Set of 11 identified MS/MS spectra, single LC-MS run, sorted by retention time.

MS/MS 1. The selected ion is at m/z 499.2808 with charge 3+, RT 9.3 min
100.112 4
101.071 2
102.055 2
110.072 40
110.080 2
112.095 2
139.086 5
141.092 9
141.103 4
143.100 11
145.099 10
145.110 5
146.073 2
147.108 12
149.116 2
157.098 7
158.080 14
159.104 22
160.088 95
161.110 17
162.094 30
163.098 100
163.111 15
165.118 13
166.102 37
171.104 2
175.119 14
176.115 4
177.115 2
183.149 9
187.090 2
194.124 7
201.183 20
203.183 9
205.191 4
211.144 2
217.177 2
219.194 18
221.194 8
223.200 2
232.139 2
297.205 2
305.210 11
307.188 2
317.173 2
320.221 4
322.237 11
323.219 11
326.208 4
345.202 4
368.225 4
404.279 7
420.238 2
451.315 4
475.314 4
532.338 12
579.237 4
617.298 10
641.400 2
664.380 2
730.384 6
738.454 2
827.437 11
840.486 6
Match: [iTRAQ8plex]-VAGHPLAQNER
Assignment confidence: probable
Modifications: an iTRAQ 8-plex tag on the N-terminus
Molecular formula: C57[13C]7H106N21[15N]O19
Precursor mass error: -0.3 ppm
Intensity explained: 17%
Annotated peaks:
ion	m/z
immonium Q	101.07
immonium E	102.06
immonium H	110.07
y1	175.12
intact tag	305.21
b1	404.28
b2	475.31
b3	532.34
y5	617.30
y6	730.38
y7	827.44

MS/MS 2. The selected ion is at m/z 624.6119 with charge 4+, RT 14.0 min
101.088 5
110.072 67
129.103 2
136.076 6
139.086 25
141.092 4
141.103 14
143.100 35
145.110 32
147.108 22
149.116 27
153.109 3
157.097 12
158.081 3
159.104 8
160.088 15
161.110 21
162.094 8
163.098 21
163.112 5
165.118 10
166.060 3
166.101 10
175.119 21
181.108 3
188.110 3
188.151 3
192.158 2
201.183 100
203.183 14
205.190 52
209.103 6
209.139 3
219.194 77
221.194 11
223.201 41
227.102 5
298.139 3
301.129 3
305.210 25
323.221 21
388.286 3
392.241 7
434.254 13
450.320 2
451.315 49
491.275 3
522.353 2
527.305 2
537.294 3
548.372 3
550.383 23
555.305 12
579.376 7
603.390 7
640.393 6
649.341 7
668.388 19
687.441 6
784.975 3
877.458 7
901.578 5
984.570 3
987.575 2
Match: [iTRAQ8plex]-ETNLDTK[iTRAQ8plex]TPEAHVK[iTRAQ8plex]
Assignment confidence: secure
Modifications: an iTRAQ 8-plex tag on the N-terminus, an iTRAQ 8-plex tag on K7 and an iTRAQ 8-plex tag on K14
Molecular formula: C88[13C]21H183N28[15N]3O34
Precursor mass error: +1.0 ppm
Intensity explained: 21%
Annotated peaks:
ion	m/z
immonium H	110.07
intact tag	305.21
b1	434.25
y1	451.32
y2	550.38
b3	649.34
y3	687.44
b5	877.46
y6	984.57

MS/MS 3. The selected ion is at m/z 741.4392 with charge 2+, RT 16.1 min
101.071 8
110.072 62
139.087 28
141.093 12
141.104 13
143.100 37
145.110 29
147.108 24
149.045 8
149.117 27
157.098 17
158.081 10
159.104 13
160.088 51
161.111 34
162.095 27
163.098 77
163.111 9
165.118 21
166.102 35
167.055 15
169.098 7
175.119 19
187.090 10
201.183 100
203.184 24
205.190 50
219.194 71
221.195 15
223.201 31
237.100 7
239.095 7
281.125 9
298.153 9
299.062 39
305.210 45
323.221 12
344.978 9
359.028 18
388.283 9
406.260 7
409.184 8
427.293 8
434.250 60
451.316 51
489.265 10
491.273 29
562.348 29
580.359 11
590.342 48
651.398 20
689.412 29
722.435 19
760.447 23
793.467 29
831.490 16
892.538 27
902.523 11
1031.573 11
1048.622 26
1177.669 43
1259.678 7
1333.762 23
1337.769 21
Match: [iTRAQ8plex]-EGVVAAAEK[iTRAQ8plex]
Assignment confidence: secure
Modifications: an iTRAQ 8-plex tag on the N-terminus and an iTRAQ 8-plex tag on K9
Molecular formula: C51[13C]14H112N16[15N]2O20
Precursor mass error: -4.9 ppm
Intensity explained: 31%
Annotated peaks:
ion	m/z
intact tag	305.21
a1	406.26
b1	434.25
y1	451.32
b2	491.27
a3	562.35
y2	580.36
b3	590.34
y3	651.40
b4	689.41
y4	722.44
b5	760.45
y5	793.47
b6	831.49
y6	892.54
b7	902.52
b8	1031.57
y8	1048.62

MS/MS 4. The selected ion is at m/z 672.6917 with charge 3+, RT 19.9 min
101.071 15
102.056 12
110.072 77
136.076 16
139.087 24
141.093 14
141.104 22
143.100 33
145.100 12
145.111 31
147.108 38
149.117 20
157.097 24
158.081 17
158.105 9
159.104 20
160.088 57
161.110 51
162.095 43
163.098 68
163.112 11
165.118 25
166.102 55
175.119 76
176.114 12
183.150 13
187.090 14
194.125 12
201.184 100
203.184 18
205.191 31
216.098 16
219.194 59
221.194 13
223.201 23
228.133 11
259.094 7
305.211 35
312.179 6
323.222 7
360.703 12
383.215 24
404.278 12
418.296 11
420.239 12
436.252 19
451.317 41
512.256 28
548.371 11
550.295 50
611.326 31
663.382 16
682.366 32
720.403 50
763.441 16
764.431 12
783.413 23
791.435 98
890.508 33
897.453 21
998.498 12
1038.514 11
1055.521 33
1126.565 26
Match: [iTRAQ8plex]-MNIGAVAGTNTAVEAHR
Assignment confidence: secure
Modifications: an iTRAQ 8-plex tag on the N-terminus
Molecular formula: C77[13C]7H142N27[15N]O27S
Precursor mass error: +0.4 ppm
Intensity explained: 41%
Annotated peaks:
ion	m/z
immonium E	102.06
immonium H	110.07
y1	175.12
int. GAV	228.13
intact tag	305.21
y2	312.18
y3	383.22
b1	436.25
y4	512.26
b2	550.30
y5	611.33
b3	663.38
y6	682.37
b4	720.40
a5	763.44
y7	783.41
b5	791.44
b6	890.51
y8	897.45
y9	998.50
y10	1055.52
y11	1126.57

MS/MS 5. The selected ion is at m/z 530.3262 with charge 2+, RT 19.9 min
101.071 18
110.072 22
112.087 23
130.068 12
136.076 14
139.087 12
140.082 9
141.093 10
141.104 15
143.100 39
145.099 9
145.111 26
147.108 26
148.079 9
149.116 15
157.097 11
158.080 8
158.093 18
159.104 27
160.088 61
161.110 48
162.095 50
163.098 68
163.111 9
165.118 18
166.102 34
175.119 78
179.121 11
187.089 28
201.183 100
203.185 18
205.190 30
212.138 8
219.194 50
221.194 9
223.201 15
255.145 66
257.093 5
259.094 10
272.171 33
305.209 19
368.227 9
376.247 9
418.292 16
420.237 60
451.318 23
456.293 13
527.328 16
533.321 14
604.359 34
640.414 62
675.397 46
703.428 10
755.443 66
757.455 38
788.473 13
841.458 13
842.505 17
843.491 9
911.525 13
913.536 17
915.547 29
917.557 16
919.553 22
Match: [iTRAQ8plex]-DLAALPR
Assignment confidence: secure
Modifications: an iTRAQ 8-plex tag on the N-terminus
Molecular formula: C40[13C]7H82N13[15N]O13
Precursor mass error: -1.2 ppm
Intensity explained: 30%
Annotated peaks:
ion	m/z
immonium R-NH3	112.09
y1-NH3	158.09
y1	175.12
y2-NH3	255.15
y2	272.17
intact tag	305.21
y3-NH3	368.23
b1	420.24
y4	456.29
y5	527.33
b2	533.32
b3	604.36
y6	640.41
b4	675.40
b5	788.47

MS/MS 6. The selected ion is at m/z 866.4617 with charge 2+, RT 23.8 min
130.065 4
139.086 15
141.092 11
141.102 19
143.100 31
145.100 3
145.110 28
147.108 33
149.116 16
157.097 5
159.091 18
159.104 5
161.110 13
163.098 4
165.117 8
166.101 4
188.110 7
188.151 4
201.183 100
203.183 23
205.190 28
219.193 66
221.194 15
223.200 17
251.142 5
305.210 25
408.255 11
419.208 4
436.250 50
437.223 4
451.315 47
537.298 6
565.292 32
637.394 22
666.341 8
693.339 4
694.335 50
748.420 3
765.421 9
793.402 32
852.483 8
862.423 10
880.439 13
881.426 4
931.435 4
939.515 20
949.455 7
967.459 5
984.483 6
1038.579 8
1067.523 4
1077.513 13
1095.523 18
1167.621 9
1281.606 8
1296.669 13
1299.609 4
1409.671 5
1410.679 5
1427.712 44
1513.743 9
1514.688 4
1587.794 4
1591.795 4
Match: [iTRAQ8plex]-MEEVSSQWK[iTRAQ8plex]
Assignment confidence: secure
Modifications: an iTRAQ 8-plex tag on the N-terminus and an iTRAQ 8-plex tag on K9
Molecular formula: C62[13C]14H122N18[15N]2O23S
Precursor mass error: -2.0 ppm
Intensity explained: 43%
Annotated peaks:
ion	m/z
immonium W	159.09
intact tag	305.21
a1	408.26
b1	436.25
y1	451.32
a2	537.30
b2	565.29
y2	637.39
a3	666.34
b3	694.34
y3-NH3	748.42
b4	793.40
y4	852.48
b5-H2O	862.42
b5	880.44
y5	939.52
b6-H2O	949.46
b6	967.46
y6	1038.58
a7	1067.52
b7-H2O	1077.51
b7	1095.52
y7	1167.62
b8	1281.61
y8	1296.67

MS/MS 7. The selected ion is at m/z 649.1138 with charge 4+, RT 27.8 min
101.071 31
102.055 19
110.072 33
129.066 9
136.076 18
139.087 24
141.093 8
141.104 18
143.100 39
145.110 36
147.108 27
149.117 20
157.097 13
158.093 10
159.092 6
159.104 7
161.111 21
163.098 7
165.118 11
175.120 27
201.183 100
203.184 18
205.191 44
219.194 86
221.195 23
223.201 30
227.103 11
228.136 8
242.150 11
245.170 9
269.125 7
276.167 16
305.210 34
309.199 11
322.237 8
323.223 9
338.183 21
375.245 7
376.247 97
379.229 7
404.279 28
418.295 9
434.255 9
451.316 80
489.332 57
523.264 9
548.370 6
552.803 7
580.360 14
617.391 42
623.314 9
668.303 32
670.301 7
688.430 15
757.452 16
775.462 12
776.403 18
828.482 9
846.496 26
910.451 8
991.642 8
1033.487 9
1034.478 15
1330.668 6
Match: [iTRAQ8plex]-ALQASALNAWRGELNNEK[iTRAQ8plex]
Assignment confidence: probable
Modifications: an iTRAQ 8-plex tag on the N-terminus and an iTRAQ 8-plex tag on K18
Molecular formula: C99[13C]14H185N33[15N]2O34
Precursor mass error: +1.1 ppm
Intensity explained: 33%
Annotated peaks:
ion	m/z
immonium Q	101.07
immonium E	102.06
immonium W	159.09
intact tag	305.21
b1	376.25
y1	451.32
b2	489.33
y2	580.36
b3	617.39
b4	688.43
b5-H2O	757.45
b5	775.46
b6-H2O	828.48
b6	846.50

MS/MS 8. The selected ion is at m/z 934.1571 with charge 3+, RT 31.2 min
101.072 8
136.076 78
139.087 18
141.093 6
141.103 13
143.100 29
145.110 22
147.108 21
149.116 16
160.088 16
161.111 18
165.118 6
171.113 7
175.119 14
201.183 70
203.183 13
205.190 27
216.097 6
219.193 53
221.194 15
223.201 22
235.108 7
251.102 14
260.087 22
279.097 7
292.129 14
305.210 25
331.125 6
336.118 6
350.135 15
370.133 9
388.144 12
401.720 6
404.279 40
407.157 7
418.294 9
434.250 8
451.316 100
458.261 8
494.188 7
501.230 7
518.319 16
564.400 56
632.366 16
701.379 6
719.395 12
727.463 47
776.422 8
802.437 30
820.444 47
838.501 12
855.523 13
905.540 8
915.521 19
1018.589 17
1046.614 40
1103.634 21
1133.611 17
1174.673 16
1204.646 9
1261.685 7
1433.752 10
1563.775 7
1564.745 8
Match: [iTRAQ8plex]-VNNSTILGASGDYADYQYLK[iTRAQ8plex]
Assignment confidence: secure
Modifications: an iTRAQ 8-plex tag on the N-terminus and an iTRAQ 8-plex tag on K20
Molecular formula: C111[13C]14H194N30[15N]2O40
Precursor mass error: -1.6 ppm
Intensity explained: 62%
Annotated peaks:
ion	m/z
immonium Q	101.07
immonium Y	136.08
int. LG	171.11
int. GAS	216.10
int. YA	235.11
int. DY-CO	251.10
int. SGD	260.09
int. DY	279.10
int. YQ	292.13
intact tag	305.21
int. ASGD	331.13
int. GDY	336.12
int. DYA	350.14
b1	404.28
int. DYQ	407.16
y1	451.32
b2	518.32
y2	564.40
b3	632.37
b4-H2O	701.38
b4	719.40
y3	727.46
b5-H2O	802.44
b5	820.44
y4-NH3	838.50
y4	855.52
b6-H2O	915.52
y5	1018.59
b7	1046.61
b8	1103.63
y6	1133.61
b9	1174.67
y7	1204.65
b12	1433.75

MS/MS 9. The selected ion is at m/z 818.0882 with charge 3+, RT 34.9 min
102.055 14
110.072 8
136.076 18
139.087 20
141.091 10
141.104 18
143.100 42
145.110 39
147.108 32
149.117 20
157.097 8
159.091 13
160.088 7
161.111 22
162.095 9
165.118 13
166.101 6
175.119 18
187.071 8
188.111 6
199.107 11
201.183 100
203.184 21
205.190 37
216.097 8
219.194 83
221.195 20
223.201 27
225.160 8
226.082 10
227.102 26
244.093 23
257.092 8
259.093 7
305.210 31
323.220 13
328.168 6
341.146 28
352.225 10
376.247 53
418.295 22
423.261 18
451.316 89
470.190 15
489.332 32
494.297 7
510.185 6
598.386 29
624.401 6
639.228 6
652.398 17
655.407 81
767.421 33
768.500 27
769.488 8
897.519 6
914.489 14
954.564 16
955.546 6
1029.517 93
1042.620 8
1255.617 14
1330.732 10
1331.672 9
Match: [iTRAQ8plex]-ALYDFDPENEGELGFK[iTRAQ8plex]
Assignment confidence: secure
Modifications: an iTRAQ 8-plex tag on the N-terminus and an iTRAQ 8-plex tag on K16
Molecular formula: C98[13C]14H166N24[15N]2O35
Precursor mass error: +0.3 ppm
Intensity explained: 43%
Annotated peaks:
ion	m/z
immonium E	102.06
immonium Y	136.08
intact tag	305.21
int. PEN	341.15
b1	376.25
y1	451.32
int. PENE	470.19
b2	489.33
y2	598.39
a3	624.40
b3	652.40
y3	655.41
b4	767.42
y4	768.50
b5	914.49
y6	954.56
b6	1029.52
b8	1255.62

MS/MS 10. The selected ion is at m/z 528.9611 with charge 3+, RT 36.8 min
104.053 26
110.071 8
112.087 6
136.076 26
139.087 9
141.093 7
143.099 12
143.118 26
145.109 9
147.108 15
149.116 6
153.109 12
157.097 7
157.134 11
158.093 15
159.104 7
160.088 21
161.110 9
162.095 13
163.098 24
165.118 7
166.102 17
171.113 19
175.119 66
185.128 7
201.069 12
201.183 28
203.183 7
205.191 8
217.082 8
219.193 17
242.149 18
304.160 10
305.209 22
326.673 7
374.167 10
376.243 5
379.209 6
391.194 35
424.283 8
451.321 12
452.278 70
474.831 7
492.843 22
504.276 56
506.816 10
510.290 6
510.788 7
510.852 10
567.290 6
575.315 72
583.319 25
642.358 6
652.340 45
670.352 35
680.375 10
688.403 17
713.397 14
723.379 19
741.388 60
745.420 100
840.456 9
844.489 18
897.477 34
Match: [iTRAQ8plex]-FMSAVGLALSER
Assignment confidence: secure
Modifications: an iTRAQ 8-plex tag on the N-terminus
Molecular formula: C63[13C]7H117N18[15N]O20S
Precursor mass error: -2.1 ppm
Intensity explained: 70%
Annotated peaks:
ion	m/z
immonium M	104.05
immonium R-NH3	112.09
int. AV-CO	143.12
int. VG	157.10
int. LA-CO	157.13
y1-NH3	158.09
int. AV	171.11
y1	175.12
int. LA	185.13
int. SE	217.08
int. GLA	242.15
y2	304.16
intact tag	305.21
y3-NH3	374.17
y3	391.19
a1	424.28
b1	452.28
y4	504.28
y5	575.32
b2	583.32
a3	642.36
b3-H2O	652.34
b3	670.35
y6	688.40
a4	713.40
b4-H2O	723.38
b4	741.39
y7	745.42
b5	840.46
y8	844.49
b6	897.48

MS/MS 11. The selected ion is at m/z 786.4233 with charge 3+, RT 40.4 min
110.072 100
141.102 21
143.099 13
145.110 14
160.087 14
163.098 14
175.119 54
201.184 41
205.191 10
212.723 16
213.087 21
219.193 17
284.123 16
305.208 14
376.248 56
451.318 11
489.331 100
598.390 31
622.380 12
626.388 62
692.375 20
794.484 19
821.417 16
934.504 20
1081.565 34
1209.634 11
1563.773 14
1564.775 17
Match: [iTRAQ8plex]-ALHPAPDAAQFLEQFLER
Assignment confidence: secure
Modifications: an iTRAQ 8-plex tag on the N-terminus
Molecular formula: C101[13C]7H165N28[15N]O30
Precursor mass error: -0.1 ppm
Intensity explained: 75%
Annotated peaks:
ion	m/z
immonium H	110.07
y1	175.12
int. PD	213.09
int. APD	284.12
b1	376.25
b2	489.33
a3	598.39
b3	626.39
y5	692.38
b5	794.48
y6	821.42
y7	934.50
y8	1081.57
y9	1209.63
y13	1563.77
y13 isotope	1564.78

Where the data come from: Sample organism: Acanthochromis polyacanthus. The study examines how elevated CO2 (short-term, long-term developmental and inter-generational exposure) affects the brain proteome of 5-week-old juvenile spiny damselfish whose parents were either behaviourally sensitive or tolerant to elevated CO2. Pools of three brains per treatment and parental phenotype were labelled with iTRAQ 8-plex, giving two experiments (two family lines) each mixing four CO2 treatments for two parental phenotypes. Recorded for this sample: material: whole brain; time: juvenile, 5 weeks old; extract: protein, tryptic peptides, SCX fractionated; mixed channels: control and elevated CO2 (short-term, long-term, inter-generational) for sensitive and tolerant parental phenotypes. Enzyme: trypsin. Source instrument: Q Exactive HF.